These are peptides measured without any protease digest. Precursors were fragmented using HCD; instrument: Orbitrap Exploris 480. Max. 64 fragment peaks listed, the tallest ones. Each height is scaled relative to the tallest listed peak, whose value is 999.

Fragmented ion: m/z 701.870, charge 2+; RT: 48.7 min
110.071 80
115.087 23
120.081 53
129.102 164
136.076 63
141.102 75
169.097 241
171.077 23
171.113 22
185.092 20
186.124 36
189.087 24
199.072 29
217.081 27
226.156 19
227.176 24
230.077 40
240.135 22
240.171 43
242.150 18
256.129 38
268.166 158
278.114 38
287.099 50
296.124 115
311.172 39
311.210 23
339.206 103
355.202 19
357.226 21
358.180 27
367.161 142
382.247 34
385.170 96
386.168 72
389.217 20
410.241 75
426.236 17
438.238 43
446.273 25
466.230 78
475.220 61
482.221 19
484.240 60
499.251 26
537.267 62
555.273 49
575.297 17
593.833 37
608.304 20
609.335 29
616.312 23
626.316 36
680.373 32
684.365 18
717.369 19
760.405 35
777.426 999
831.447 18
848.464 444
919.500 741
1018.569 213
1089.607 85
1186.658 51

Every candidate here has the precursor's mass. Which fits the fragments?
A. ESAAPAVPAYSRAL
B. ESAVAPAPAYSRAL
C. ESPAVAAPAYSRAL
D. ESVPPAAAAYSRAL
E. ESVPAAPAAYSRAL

Chosen: C (ESPAVAAPAYSRAL). How many b and y ions does each candidate match? 9 for A, 11 for B, 16 for C, 6 for D and 10 for E.

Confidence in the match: confident, 99%
Interpreted peaks: immonium Y (136.076) | int PA-CO (141.102) | int PA (169.097) | int AV (171.113) | int SP (185.092) | a2 (189.087) | b2-H2O (199.072) | b2 (217.081) | int AAP (240.135) | int AVA (242.150) | int SPA (256.129) | int PAV (268.166) | b3-H2O (296.124) | int AAPA (311.172) | int PAVA (339.206) | b4-H2O (367.161) | b4 (385.170) | y7++ (389.217) | int PAVAA (410.241) | y4 (446.273) | b5-H2O (466.230) | b5 (484.240) | b6-H2O (537.267) | b6 (555.273) | int PAYSR (575.297) | y12++ (593.833) | b7-H2O (608.304) | y5 (609.335) | b7 (626.316) | y6 (680.373) | y7-NH3 (760.405) | y7 (777.426) | y8 (848.464) | y9 (919.500) | y10 (1018.569) | y11 (1089.607) | y12 (1186.658)